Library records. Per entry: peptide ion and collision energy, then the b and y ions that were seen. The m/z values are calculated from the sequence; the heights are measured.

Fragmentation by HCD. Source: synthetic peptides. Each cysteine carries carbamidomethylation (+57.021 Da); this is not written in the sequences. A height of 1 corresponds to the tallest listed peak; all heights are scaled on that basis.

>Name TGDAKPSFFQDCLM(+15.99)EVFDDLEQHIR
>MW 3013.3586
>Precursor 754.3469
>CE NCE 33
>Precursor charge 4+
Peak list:
159.076  0.437 b2 / 175.119  0.447 y1 / 274.103  0.445 b3 / 288.203  0.281 y2 / 345.140  0.358 b4 / 398.227  0.146 y6^2+
402.698  0.059 b8^2+ / 425.262  0.482 y3 / 455.741  0.135 y7^2+ / 473.235  0.241 b5 / 476.232  0.091 b9^2+ / 513.254  0.158 y8^2+
540.261  0.104 b10^2+ / 553.320  0.517 y4 / 570.288  0.032 b6 / 586.788  0.516 y9^2+ / 597.775  0.129 b11^2+ / 607.615  0.054 y14^3+
636.323  0.315 y10^2+ / 657.320  0.245 b7 / 682.363  0.453 y5 / 700.844  0.305 y11^2+ / 774.362  0.459 y12^2+ / 795.447  0.379 y6
804.389  0.997 b8 / 830.904  0.224 y13^2+ / 910.474  0.416 y7 / 910.919  0.126 y14^2+ / 951.457  0.475 b9 / 968.432  0.293 y15^2+
1025.501  0.573 y8 / 1032.462  0.082 y16^2+ / 1079.516  0.119 b10 / 1172.569  1.000 y9 / 1194.543  0.120 b11 / 1271.638  0.224 y10
1400.680  0.167 y11

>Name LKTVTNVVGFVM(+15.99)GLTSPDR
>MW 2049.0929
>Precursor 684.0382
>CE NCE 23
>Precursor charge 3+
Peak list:
175.119  0.068 y1 / 242.186  0.073 b2 / 378.734  0.025 b7^2+ / 387.199  0.294 y3 / 428.269  0.027 b8^2+ / 442.302  0.020 b4
446.713  0.475 y8^2+ / 456.779  0.024 b9^2+ / 474.231  0.533 y4 / 496.247  0.385 y9^2+ / 530.313  0.176 b10^2+ / 543.350  0.020 b5
569.782  0.089 y10^2+ / 575.278  1.000 y5 / 579.848  0.162 b11^2+ / 598.292  0.168 y11^2+ / 647.827  0.221 y12^2+ / 653.365  0.332 b12^2+
657.393  0.058 b6 / 681.876  0.169 b13^2+ / 688.362  0.190 y6 / 697.361  0.057 y13^2+ / 738.418  0.146 b14^2+ / 745.384  0.964 y7
754.382  0.021 y14^2+ / 756.461  0.250 b7 / 788.942  0.162 b15^2+ / 804.906  0.025 y15^2+ / 832.458  0.070 b16^2+ / 855.530  0.177 b8
892.419  0.693 y8 / 912.551  0.185 b9 / 938.498  0.020 b18^2+ / 991.488  0.166 y9 / 1059.620  0.319 b10 / 1138.556  0.023 y10
1158.688  0.227 b11 / 1195.578  0.165 y11 / 1294.646  0.017 y12

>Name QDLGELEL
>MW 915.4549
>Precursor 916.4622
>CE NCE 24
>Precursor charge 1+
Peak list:
244.093  0.061 b2 / 261.145  0.038 y2 / 357.177  0.185 b3 / 374.229  0.136 y3 / 414.198  0.099 b4 / 503.271  0.040 y4
543.241  0.650 b5 / 560.293  0.109 y5 / 656.325  0.836 b6 / 673.377  0.312 y6 / 785.368  1.000 b7

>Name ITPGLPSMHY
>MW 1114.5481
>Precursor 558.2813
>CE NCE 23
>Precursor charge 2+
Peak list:
182.081  0.008 y1 / 215.139  0.113 b2 / 319.140  0.004 y2 / 369.213  0.005 b4 / 451.215  1.000 y8^2+ / 482.297  0.011 b5
501.739  0.040 y9^2+ / 537.213  0.003 y4 / 634.265  0.076 y5 / 747.349  0.008 y6 / 804.371  0.018 y7 / 901.424  0.245 y8
1002.471  0.003 y9

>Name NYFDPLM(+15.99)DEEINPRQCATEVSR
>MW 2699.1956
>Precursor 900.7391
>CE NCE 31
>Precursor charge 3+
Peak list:
175.119  0.040 y1 / 278.114  0.216 b2 / 361.219  0.028 y3 / 425.182  0.131 b3 / 540.209  0.032 b4 / 602.299  0.081 y10^2+
659.320  0.084 y11^2+ / 715.862  0.146 y12^2+ / 780.383  0.076 y13^2+ / 844.905  0.222 y14^2+ / 902.418  0.293 y15^2+ / 950.436  0.034 y8
975.936  0.209 y16^2+ / 1032.478  0.087 y17^2+ / 1081.004  1.000 y18^2+ / 1138.518  0.254 y19^2+ / 1203.590  0.025 y10 / 1212.052  0.221 y20^2+

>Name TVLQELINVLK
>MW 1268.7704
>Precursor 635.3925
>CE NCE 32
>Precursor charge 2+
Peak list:
147.113  0.109 y1 / 201.123  1.000 b2 / 260.197  0.164 y2 / 293.700  0.002 y5^2+ / 314.207  0.115 b3 / 350.242  0.013 y6^2+
359.265  0.077 y3 / 442.266  0.025 b4 / 473.308  0.257 y4 / 478.792  0.043 y8^2+ / 535.334  0.046 y9^2+ / 571.309  0.023 b5
584.869  0.001 y10^2+ / 586.392  0.156 y5 / 684.393  0.009 b6 / 699.476  0.163 y6 / 797.477  0.004 b7 / 828.519  0.395 y7
911.520  0.003 b8 / 956.578  0.221 y8 / 1010.588  0.007 b9 / 1069.662  0.363 y9 / 1168.730  0.006 y10

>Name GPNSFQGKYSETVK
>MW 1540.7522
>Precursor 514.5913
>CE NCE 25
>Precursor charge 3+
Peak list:
147.113  0.045 y1 / 155.081  0.150 b2 / 246.181  0.007 y2 / 269.124  0.025 b3 / 282.155  0.003 y5^2+ / 347.229  0.019 y3
356.156  0.023 b4 / 363.687  0.012 y6^2+ / 408.704  0.003 b8^2+ / 427.735  0.007 y7^2+ / 456.245  0.057 y8^2+ / 476.271  0.007 y4
490.235  0.083 b9^2+ / 520.275  0.051 y9^2+ / 563.304  0.046 y5 / 593.809  0.178 y10^2+ / 631.283  0.013 b6 / 637.325  0.423 y11^2+
648.796  0.004 b12^2+ / 688.305  0.005 b7 / 694.346  1.000 y12^2+ / 726.367  0.085 y6 / 742.873  0.010 y13^2+ / 816.400  0.007 b8
854.462  0.004 y7 / 911.483  0.030 y8 / 979.463  0.002 b9 / 1039.542  0.011 y9 / 1186.610  0.002 y10 / 1296.585  0.003 b12

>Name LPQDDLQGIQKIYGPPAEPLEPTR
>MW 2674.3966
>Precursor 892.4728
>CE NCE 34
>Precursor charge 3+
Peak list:
175.119  0.373 y1 / 211.144  0.211 b2 / 373.219  0.404 y3 / 553.796  0.548 y10^2+ / 569.257  0.268 b5 / 712.399  0.896 y6
841.441  0.128 y7 / 848.457  0.125 y15^2+ / 867.421  0.169 b8 / 912.479  0.191 y8 / 1009.531  0.638 y9 / 1106.584  0.682 y10
1163.605  1.000 y11 / 1326.669  0.910 y12 / 1439.753  0.216 y13 / 1567.848  0.102 y14

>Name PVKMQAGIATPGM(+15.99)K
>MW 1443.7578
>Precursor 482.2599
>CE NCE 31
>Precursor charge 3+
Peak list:
147.113  0.085 y1 / 197.128  0.095 b2 / 224.615  0.157 y4^2+ / 275.139  0.038 y5^2+ / 292.665  0.027 b5^2+ / 294.148  0.067 y2
325.223  0.054 b3 / 328.183  0.037 b6^2+ / 351.170  0.087 y3 / 356.694  0.112 b7^2+ / 395.710  0.006 y8^2+ / 413.236  0.084 b8^2+
431.229  0.017 y9^2+ / 448.222  1.000 y4 / 448.755  0.027 b9^2+ / 456.264  0.040 b4 / 495.258  0.019 y10^2+ / 499.279  0.015 b10^2+
547.805  0.005 b11^2+ / 549.270  0.277 y5 / 584.323  0.088 b5 / 620.307  0.456 y6 / 624.826  0.082 y12^2+ / 655.360  0.063 b6
674.360  0.060 y13^2+ / 712.381  0.307 b7 / 733.391  0.068 y7 / 790.413  0.108 y8 / 825.465  0.073 b8 / 861.450  0.034 y9
896.502  0.037 b9 / 989.508  0.010 y10 / 997.550  0.018 b10 / 1120.549  0.014 y11

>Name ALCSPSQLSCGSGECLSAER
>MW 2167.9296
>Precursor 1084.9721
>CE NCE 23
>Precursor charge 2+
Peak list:
175.119  0.107 y1 / 345.159  0.160 b3 / 375.199  0.078 y3 / 432.191  0.088 b4 / 462.231  0.325 y4 / 735.345  0.292 y6
744.334  0.249 b7 / 857.419  0.536 b8 / 869.380  1.000 y16^2+ / 912.896  0.509 y17^2+ / 921.409  0.282 y8 / 992.911  0.671 y18^2+
1065.463  0.381 y10 / 1225.494  0.143 y11 / 1312.526  0.645 y12 / 1425.610  0.180 y13 / 1737.753  0.105 y16